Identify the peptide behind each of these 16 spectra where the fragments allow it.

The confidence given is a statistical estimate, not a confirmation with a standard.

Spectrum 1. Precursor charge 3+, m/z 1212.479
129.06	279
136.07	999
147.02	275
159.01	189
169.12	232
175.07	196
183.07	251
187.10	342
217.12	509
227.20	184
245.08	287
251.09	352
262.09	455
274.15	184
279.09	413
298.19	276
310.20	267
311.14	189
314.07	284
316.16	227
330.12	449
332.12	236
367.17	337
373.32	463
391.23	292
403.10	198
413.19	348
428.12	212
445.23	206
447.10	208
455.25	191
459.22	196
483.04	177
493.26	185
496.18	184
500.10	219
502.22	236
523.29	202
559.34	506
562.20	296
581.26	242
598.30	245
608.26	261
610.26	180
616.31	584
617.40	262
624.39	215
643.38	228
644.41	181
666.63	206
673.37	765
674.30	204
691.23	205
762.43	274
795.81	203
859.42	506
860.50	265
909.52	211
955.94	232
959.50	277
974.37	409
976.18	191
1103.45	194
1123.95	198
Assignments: nothing assigned
Suggested sequence: unknown

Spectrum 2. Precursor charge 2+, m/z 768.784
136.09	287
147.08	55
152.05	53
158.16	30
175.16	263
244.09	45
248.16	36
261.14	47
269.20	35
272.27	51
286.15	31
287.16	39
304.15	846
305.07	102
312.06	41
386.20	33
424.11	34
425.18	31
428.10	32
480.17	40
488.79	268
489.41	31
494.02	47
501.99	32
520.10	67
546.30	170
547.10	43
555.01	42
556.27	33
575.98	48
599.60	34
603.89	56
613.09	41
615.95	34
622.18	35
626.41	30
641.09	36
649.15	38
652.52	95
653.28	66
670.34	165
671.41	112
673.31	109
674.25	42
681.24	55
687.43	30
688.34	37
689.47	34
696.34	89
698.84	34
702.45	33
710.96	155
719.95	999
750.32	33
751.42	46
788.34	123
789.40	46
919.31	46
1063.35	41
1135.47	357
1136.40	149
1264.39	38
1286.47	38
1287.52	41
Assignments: 175.16 = y1+, 304.15 = y2+, 649.15 = y5+, 488.79 = y8++, 546.30 = y9++, 603.89 = y10++, 687.43 = y11++, 158.16 = y1-NH3+, 286.15 = y2-H2O+, 287.16 = y2-NH3+, 788.34 = y6-NH3+, 428.10 = b3-H2O+, 1135.47 = b10-H3PO4+, 1264.39 = b11-H3PO4+, 719.95 = precursor-H3PO4++, 789.40 = y6-NH3+ iso1, 1136.40 = b10-H3PO4+ iso1
Suggested sequence: YS(ph)DDGNRETDER, high, 99%

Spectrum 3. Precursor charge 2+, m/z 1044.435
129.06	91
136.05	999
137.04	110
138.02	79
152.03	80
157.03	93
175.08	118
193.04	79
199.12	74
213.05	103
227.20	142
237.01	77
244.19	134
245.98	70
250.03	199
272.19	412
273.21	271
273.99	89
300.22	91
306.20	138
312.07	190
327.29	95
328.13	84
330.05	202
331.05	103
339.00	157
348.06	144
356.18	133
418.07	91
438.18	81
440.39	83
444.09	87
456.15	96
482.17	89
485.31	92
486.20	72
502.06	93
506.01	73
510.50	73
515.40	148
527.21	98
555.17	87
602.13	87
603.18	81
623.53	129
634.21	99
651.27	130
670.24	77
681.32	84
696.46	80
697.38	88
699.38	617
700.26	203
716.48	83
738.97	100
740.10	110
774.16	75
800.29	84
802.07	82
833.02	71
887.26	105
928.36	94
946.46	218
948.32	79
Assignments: 244.19 = y2+, 418.07 = y4+, 602.13 = y6+, 699.38 = y7+, 800.29 = y8+, 887.26 = y9+, 245.98 = b3+, 670.24 = b6+, 129.06 = y1-H2O+, 681.32 = y7-H2O+, 356.18 = b4-H2O+, 700.26 = y7+ iso1
Suggested sequence: SASQES(ph)TLSDDSTPPSSSPK, very low, 30%; alternatively SASQESTLS(ph)DDSTPPSSSPK, very low, 30%; alternatively SASQEST(ph)LSDDSTPPSSSPK, very low, 15%; alternatively S(ph)ASQESTLSDDSTPPSSSPK, very low, 10%; alternatively something else, very low, 15%

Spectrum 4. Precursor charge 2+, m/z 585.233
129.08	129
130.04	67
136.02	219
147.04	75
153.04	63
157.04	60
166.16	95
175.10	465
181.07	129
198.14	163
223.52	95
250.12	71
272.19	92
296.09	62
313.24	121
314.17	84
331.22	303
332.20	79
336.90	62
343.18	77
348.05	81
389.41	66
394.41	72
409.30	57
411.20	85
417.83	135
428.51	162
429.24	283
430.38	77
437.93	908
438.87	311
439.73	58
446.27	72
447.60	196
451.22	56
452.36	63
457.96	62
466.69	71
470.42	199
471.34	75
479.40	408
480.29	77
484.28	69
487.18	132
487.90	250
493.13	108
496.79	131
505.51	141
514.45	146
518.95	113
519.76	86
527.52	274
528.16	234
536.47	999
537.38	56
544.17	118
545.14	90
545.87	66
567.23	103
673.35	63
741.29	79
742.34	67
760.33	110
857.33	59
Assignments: 175.10 = y1+, 331.22 = y2+, 446.27 = y3+, 389.41 = y6++, 437.93 = y7++, 528.16 = y8++, 296.09 = b2+, 157.04 = y1-H2O+, 313.24 = y2-H2O+, 544.17 = y4-NH3+, 673.35 = y5-NH3+, 760.33 = y6-NH3+, 857.33 = y7-NH3+, 479.40 = y8-H3PO4++, 198.14 = b2-H3PO4+, 741.29 = b7-H3PO4+, 536.47 = precursor-H3PO4++
Suggested sequence: NT(ph)PSEDDRR, high, 99%

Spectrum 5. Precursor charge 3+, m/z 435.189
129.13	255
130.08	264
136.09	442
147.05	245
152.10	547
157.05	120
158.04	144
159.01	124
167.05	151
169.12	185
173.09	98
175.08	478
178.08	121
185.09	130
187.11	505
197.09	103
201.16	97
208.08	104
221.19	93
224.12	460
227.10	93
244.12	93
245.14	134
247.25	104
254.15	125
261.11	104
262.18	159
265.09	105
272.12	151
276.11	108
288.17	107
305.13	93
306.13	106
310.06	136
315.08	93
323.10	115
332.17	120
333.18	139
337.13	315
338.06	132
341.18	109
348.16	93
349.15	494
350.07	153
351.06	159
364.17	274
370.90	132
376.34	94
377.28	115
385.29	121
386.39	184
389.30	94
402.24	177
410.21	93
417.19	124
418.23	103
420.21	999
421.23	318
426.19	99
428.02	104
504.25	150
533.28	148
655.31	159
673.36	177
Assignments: 175.08 = y1+, 262.18 = y2+, 349.15 = y3+, 420.21 = y4+, 533.28 = y5+, 185.09 = b2+, 272.12 = b3+, 158.04 = y1-NH3+, 245.14 = y2-NH3+, 332.17 = y3-NH3+, 402.24 = y4-H2O+, 167.05 = b2-H2O+, 254.15 = b3-H2O+, 341.18 = b4-H2O+, 265.09 = b6-H3PO4++, 337.13 = b8-H3PO4++, 157.05 = a2+ or y1-H2O+, 244.12 = a3+ or y2-H2O+, 350.07 = y3+ iso1, 421.23 = y4+ iso1
Suggested sequence: SPSSS(ph)TGSIASSR, very low, 30%; alternatively SPSS(ph)STGSIASSR, very low, 25%; alternatively S(ph)PSSSTGSIASSR, very low, 20%; alternatively SPSSST(ph)GSIASSR, very low, 15%

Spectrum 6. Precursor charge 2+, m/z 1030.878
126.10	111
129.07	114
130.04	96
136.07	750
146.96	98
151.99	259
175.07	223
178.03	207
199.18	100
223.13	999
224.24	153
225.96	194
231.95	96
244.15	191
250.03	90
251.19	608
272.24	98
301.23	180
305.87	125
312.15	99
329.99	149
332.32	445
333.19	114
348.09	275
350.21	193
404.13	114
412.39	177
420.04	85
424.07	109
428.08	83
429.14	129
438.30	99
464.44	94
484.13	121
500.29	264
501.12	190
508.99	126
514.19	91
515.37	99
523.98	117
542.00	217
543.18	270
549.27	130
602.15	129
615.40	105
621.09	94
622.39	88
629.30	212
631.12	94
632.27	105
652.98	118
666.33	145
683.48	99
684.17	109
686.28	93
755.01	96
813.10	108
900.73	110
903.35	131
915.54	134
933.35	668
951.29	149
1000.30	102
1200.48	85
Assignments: 244.15 = y2+, 301.23 = y3+, 429.14 = y4+, 500.29 = y5+, 629.30 = y6+, 251.19 = b2+, 350.21 = b3+, 666.33 = b6+, 1000.30 = b8+, 129.07 = y1-H2O+, 332.32 = b3-H2O+, 223.13 = a2+
Suggested sequence: HIVSNDS(ph)S(ph)DSDDEAQGPK, low, 40%; alternatively HIVSNDSS(ph)DS(ph)DDEAQGPK, very low, 25%; alternatively HIVSNDS(ph)SDS(ph)DDEAQGPK, very low, 20%

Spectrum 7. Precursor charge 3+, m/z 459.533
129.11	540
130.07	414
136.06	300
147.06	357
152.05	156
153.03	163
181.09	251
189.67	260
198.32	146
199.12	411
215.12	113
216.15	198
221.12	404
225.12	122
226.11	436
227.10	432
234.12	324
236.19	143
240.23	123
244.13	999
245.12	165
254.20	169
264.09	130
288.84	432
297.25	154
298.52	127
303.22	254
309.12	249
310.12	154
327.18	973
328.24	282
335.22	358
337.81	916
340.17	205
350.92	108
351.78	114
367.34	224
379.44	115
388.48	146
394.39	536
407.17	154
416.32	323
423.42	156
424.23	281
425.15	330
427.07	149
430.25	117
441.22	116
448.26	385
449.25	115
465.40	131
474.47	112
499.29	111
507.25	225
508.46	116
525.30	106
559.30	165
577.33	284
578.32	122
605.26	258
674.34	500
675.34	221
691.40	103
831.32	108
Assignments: 147.06 = y1+, 234.12 = y2+, 335.22 = y3+, 448.26 = y4+, 577.33 = y5+, 674.34 = y6+, 337.81 = y6++, 244.13 = b2+, 425.15 = b3+, 465.40 = b7++, 430.25 = y4-H2O+, 379.44 = y7-H3PO4++, 226.11 = b2-H2O+, 327.18 = b3-H3PO4+, 407.17 = b3-H2O+, 424.23 = b4-H3PO4+, 605.26 = b5-H3PO4+, 303.22 = b5-H3PO4++, 351.78 = b6-H3PO4++, 831.32 = b7-H3PO4+, 416.32 = b7-H3PO4++, 129.11 = a1+ or y1-H2O+, 216.15 = a2+ or y2-H2O+, 427.07 = precursor-H3PO4+++, 449.25 = y4+ iso1, 578.32 = y5+ iso1, 675.34 = y6+ iso1
Suggested sequence: RST(ph)PT(ph)PELTSK, medium, 75%; alternatively RS(ph)TPT(ph)PELTSK, very low, 25%

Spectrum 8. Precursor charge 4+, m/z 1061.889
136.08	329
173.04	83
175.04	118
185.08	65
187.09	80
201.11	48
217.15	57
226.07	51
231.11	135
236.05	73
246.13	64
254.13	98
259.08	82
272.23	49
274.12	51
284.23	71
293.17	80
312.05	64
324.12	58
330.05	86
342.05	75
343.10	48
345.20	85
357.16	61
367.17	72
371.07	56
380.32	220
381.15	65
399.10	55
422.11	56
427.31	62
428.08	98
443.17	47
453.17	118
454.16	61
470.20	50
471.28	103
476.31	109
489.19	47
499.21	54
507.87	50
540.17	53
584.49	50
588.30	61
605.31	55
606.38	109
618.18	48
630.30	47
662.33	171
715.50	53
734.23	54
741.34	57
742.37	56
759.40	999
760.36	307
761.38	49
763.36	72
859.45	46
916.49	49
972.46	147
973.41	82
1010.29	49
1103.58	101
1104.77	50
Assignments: nothing assigned
Suggested sequence: no reliable match

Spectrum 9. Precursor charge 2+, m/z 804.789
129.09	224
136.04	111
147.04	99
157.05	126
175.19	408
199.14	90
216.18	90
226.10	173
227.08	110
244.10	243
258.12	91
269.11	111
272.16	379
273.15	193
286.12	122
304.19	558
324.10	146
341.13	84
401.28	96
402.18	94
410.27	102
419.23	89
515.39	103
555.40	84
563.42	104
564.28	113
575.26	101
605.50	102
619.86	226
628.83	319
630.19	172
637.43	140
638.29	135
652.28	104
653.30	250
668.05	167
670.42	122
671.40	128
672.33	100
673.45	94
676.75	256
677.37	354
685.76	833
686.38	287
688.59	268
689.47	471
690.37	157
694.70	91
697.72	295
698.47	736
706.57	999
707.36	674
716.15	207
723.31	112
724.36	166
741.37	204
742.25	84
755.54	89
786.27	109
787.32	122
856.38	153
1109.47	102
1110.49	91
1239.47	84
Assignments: 175.19 = y1+, 304.19 = y2+, 419.23 = y3+, 575.26 = y4+, 324.10 = b2+, 157.05 = y1-H2O+, 286.12 = y2-H2O+, 226.10 = b2-H3PO4+, 410.27 = b4-H3PO4+, 786.27 = b6-H2O+, 129.09 = a1+, 787.32 = y6-H2O+ or b6-NH3+
Suggested sequence: RS(ph)PSS(ph)EDDRDER, low, 45%; alternatively RSPS(ph)S(ph)EDDRDER, very low, 35%; alternatively RS(ph)PS(ph)SEDDRDER, very low, 20%

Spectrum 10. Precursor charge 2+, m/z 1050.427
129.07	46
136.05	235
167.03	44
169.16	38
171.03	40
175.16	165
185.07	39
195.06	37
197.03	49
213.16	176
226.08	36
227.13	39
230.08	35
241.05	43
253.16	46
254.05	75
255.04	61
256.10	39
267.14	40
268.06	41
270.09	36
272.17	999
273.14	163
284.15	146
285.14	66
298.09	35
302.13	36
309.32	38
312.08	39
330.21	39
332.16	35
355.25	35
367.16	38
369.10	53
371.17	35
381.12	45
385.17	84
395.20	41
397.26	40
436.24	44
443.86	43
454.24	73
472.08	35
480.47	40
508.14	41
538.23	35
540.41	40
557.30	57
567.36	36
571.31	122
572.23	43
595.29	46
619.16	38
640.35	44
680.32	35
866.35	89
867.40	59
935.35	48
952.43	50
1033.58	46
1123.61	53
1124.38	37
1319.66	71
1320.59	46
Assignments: 175.16 = y1+, 272.17 = y2+, 571.31 = y5+, 867.40 = y7+, 302.13 = b3+, 640.35 = y6-H3PO4+, 866.35 = y8-H3PO4+, 1033.58 = y9-H3PO4+, 171.03 = b2-H2O+, 284.15 = b3-H2O+, 567.36 = b6-H2O+, 371.17 = a4+, 557.30 = a6+, 572.23 = y5+ iso1
Suggested sequence: TSLPDAPVGMS(ph)PES(ph)PSDPR, high, 98%

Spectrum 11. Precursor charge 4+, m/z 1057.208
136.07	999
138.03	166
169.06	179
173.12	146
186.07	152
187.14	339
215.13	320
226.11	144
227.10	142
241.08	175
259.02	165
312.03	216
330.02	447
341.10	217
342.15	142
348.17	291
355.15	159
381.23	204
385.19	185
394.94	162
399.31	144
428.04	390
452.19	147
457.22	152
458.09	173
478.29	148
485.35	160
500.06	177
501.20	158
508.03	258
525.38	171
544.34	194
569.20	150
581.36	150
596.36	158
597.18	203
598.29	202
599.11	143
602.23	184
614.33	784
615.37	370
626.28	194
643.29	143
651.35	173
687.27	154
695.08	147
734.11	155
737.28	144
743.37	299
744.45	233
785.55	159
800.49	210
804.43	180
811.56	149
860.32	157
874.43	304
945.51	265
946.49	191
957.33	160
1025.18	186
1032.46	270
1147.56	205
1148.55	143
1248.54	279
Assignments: nothing assigned
Suggested sequence: not identified

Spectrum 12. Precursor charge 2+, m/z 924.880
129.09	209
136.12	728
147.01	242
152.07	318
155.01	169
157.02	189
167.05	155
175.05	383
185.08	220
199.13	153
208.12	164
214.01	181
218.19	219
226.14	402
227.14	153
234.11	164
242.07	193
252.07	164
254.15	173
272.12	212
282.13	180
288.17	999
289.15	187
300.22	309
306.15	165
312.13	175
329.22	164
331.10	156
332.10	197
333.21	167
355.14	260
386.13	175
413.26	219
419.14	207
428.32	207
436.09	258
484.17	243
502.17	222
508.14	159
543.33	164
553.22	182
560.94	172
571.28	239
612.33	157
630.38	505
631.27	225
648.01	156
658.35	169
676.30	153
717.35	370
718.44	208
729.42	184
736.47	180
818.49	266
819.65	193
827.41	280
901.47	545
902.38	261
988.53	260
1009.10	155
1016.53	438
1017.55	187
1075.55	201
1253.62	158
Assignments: 147.01 = y1+, 218.19 = y2+, 331.10 = y3+, 630.38 = y6+, 717.35 = y7+, 901.47 = y9+, 988.53 = y10+, 1075.55 = y11+, 129.09 = y1-H2O+, 612.33 = y6-H2O+, 818.49 = y16-H3PO4++, 185.08 = b2-H2O+, 332.10 = b3-H2O+, 419.14 = b4-H3PO4+, 676.30 = b6-H3PO4+, 175.05 = a2+, 631.27 = y6+ iso1, 718.44 = y7+ iso1, 902.38 = y9+ iso1
Suggested sequence: DSFS(ph)QESSPSSPSDLAK, low, 50%; alternatively DS(ph)FSQESSPSSPSDLAK, low, 45%

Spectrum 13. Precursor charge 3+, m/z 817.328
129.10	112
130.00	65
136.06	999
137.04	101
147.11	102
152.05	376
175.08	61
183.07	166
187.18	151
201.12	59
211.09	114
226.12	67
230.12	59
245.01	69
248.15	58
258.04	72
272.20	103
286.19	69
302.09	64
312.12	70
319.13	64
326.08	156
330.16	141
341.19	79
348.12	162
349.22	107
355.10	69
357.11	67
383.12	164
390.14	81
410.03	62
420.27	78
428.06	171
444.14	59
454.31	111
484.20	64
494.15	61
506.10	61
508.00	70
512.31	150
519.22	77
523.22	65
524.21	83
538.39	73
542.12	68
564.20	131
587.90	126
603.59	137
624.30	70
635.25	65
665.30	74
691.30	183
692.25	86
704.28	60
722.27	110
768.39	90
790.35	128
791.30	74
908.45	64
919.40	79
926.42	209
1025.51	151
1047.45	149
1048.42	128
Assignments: 147.11 = y1+, 319.13 = y3+, 390.14 = y4+, 519.22 = y5+, 691.30 = y7+, 790.35 = y8+, 919.40 = y9+, 1047.45 = y11+, 272.20 = b2+, 302.09 = y3-NH3+, 341.19 = b3-H3PO4+, 454.31 = b4-H3PO4+, 635.25 = b5-H2O+, 129.10 = a1+ or y1-H2O+, 692.25 = y7+ iso1, 791.30 = y8+ iso1
Suggested sequence: RDS(ph)LTS(ph)PEDELGAEVGDEAGDK, medium, 70%; alternatively RDS(ph)LT(ph)SPEDELGAEVGDEAGDK, very low, 20%; alternatively RDSLT(ph)S(ph)PEDELGAEVGDEAGDK, very low, 10%

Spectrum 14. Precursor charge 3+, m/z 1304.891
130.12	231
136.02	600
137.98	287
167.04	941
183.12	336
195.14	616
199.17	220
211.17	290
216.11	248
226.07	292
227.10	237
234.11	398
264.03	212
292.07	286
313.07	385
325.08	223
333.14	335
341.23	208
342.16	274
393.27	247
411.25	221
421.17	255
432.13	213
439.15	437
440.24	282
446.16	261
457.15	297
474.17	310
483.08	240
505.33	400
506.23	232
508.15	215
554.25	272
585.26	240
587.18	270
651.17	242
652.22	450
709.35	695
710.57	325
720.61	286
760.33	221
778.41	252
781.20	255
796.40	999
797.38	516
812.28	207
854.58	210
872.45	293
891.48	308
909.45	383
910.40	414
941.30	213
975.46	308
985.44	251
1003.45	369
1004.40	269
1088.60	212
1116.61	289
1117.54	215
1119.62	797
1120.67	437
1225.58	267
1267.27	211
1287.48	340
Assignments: nothing assigned
Suggested sequence: no reliable match

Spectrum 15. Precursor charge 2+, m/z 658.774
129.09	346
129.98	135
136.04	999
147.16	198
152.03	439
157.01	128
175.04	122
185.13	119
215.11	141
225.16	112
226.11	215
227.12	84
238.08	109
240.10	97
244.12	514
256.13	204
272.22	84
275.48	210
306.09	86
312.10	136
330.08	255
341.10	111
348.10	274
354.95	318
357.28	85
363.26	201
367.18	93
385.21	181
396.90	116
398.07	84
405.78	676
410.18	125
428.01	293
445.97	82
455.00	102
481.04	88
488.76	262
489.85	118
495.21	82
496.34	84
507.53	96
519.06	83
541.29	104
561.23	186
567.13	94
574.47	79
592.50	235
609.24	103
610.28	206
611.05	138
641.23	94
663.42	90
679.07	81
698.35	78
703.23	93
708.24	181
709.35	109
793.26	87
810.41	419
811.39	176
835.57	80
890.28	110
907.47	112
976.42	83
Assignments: 147.16 = y1+, 348.10 = y3+, 609.24 = y6+, 810.41 = y8+, 405.78 = y8++, 907.47 = y9+, 410.18 = b3+, 708.24 = b6+, 129.09 = y1-H2O+, 244.12 = y2-NH3+, 976.42 = y10-H3PO4+, 225.16 = b2-H2O+, 312.10 = b3-H3PO4+, 496.34 = b5-H3PO4+, 610.28 = b6-H3PO4+, 215.11 = a2+, 709.35 = b6+ iso1, 811.39 = y8+ iso1
Suggested sequence: ELS(ph)PSNSSSSNK, high, 98%

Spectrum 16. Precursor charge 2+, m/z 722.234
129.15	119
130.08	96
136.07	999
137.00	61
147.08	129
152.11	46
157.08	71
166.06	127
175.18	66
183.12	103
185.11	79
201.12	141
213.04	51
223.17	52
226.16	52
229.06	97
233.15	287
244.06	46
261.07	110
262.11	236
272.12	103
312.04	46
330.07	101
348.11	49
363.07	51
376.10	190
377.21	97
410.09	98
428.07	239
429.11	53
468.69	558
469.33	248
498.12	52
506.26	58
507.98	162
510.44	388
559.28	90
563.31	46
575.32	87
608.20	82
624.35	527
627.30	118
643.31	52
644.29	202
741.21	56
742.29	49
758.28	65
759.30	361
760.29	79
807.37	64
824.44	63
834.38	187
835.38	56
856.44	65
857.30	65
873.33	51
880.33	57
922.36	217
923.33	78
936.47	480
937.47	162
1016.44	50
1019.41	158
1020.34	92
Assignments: 147.08 = y1+, 262.11 = y2+, 506.26 = y4+, 608.20 = y9++, 229.06 = b2+, 129.15 = y1-H2O+, 244.06 = y2-H2O+, 575.32 = y5-H3PO4+, 469.33 = y7-H2O++, 201.12 = a2+, 136.07 = imm(Y)
Suggested sequence: LDPYDS(ph)S(ph)EDDK, fairly high, 90%; alternatively LDPY(ph)DSS(ph)EDDK, very low, 5%

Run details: Species: Mus musculus. MS used: Orbitrap Fusion Lumos. Fragment m/z values are accurate only to about 0.5.